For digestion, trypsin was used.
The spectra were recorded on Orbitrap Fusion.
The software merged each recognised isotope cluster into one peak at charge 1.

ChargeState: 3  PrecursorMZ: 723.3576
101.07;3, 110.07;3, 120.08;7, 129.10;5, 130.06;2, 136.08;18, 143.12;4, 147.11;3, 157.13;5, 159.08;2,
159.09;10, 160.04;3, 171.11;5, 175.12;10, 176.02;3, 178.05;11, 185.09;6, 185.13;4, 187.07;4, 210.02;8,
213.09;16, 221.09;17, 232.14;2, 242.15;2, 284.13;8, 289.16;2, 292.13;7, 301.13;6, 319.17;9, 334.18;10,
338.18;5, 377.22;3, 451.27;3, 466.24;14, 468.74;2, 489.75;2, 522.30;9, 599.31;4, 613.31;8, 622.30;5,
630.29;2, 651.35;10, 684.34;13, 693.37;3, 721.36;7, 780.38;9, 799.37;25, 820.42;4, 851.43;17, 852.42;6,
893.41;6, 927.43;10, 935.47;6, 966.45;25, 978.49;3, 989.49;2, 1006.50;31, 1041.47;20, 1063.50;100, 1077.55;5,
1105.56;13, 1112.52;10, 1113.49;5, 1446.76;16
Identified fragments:
m/z 175.12: y1
m/z 338.18: y2
m/z 451.27: y3
m/z 522.30: y4
m/z 651.35: y5
m/z 780.38: y6
m/z 851.43: y7
m/z 966.45: y8
m/z 1063.50: y9
m/z 171.11: b2
m/z 622.30: b6
m/z 721.36: b7
m/z 820.42: b8
m/z 935.47: b9
m/z 1006.50: b10
m/z 1105.56: b11
m/z 989.49: b10-17
m/z 143.12: a2
m/z 693.37: a7
m/z 978.49: a10
m/z 157.13: int(AL-28)
m/z 159.08: int(GE-28)
m/z 185.09: int(PD-28)
m/z 185.13: int(AL)
m/z 187.07: int(GE)
m/z 213.09: int(PD)
m/z 284.13: int(PDA)
m/z 101.07: imm(Q)
m/z 110.07: imm(H)
m/z 136.08: imm(Y)
Peptide: LGEQGHVVDAVPDAEEALYR, 99%
Mods: none | Matched intensity: 57% | Bonds covered: 15 of 19 | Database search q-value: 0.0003 | Observed mass: 2167.051 Da | Residues whose order the peaks leave open: L1-G2, E3-H6